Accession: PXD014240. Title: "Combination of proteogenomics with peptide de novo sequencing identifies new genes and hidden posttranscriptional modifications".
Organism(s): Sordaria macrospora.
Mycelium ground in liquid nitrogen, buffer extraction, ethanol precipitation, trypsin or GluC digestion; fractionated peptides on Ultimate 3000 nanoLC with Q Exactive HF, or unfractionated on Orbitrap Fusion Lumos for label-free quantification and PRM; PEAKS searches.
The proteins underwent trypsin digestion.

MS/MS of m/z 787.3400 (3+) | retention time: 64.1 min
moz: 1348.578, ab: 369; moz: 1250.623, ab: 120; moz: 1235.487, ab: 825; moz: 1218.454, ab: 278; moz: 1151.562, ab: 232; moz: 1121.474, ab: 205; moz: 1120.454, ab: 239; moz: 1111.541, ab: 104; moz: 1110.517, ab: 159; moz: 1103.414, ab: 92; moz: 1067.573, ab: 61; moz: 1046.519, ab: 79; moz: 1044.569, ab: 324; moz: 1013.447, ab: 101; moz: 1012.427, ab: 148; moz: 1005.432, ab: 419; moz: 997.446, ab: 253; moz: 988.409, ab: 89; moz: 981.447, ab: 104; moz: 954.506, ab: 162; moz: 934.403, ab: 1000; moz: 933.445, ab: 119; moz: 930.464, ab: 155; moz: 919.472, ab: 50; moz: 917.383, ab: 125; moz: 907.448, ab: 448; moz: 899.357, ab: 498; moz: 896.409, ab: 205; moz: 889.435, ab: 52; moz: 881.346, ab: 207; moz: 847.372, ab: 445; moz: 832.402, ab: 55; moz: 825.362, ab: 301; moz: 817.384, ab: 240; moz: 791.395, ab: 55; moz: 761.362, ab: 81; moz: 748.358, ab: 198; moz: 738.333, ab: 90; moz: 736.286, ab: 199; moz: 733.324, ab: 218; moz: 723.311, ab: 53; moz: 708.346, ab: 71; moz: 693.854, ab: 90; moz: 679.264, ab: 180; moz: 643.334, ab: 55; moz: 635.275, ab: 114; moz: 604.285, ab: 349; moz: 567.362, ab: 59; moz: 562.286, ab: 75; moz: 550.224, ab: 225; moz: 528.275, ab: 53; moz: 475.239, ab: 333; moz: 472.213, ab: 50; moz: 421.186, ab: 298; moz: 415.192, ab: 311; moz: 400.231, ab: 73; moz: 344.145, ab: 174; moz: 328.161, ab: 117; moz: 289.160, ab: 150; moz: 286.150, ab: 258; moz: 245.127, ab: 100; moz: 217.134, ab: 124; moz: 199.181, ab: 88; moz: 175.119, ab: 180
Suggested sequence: C[+47.9847]LREEGYILDDASNEEWNR
Confidence: very likely, 85%
Formula: C97H146N28O39S | Calculated mass: 2359.0023 Da | Precursor mass error: -1.7 ppm | Matched intensity: 60% | Bonds covered: 16 of 18 | Source protein: DNA ligase (SMACR_00082, A0A8S8ZKB7) | Taxon: Sordaria macrospora | Measured neutral mass: 2358.998 Da | Stretches of unproven order: C1-R3
Peak identities: 175.119: y(1); 289.160: y(2); 475.239: y(3); 604.285: y(4); 733.324: y(5); 847.372: y(6); 934.403: y(7); 1005.432: y(8); 1120.454: y(9); 1235.487: y(10); 1348.578: y(11); 421.186: b(3); 550.224: b(4); 679.264: b(5); 736.286: b(6); 899.357: b(7); 1012.427: b(8); 917.383: y(7)-NH3; 988.409: y(8)-NH3; 1218.454: y(10)-NH3; 881.346: b(7)-H2O; 286.150: RE internal; 344.145: LDD internal; 415.192: REE internal; 472.213: REEG internal; 528.275: LREE internal